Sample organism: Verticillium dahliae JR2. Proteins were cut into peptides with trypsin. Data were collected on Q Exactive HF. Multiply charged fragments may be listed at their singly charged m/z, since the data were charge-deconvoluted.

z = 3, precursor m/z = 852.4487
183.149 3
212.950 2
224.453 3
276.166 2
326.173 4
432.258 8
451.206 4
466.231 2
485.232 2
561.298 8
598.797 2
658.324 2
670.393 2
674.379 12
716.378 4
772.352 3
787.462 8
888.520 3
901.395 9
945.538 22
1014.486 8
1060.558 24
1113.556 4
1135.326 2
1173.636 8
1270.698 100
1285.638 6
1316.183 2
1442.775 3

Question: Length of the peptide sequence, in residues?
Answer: It contains 24 residues.

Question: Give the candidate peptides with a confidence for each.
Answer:
1) NKETGQNELVTAPLDGTILEGVTR - 0.99

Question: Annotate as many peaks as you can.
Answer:
276.166: y2
326.173: PLD internal
432.258: y4
451.206: b8++
485.232: QNEL internal
561.298: y5
598.797: b11-H2O++
658.324: b6
674.379: y6
772.352: b7
787.462: y7
888.520: y8
901.395: b8
945.538: y9
1014.486: b9
1060.558: y10
1113.556: b10
1173.636: y11
1270.698: y12
1285.638: b12
1442.775: y14

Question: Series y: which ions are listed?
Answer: y2, y4, y5, y6, y7, y8, y9, y10, y11, y12 and y14.

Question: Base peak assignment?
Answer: At m/z 1270.698 the ion is y12, which denotes the last 12 residues (PLDGTILEGVTR), charge 1+.

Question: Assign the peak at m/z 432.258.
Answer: m/z 432.258, ion y4, the last 4 residues (GVTR), charge 1+.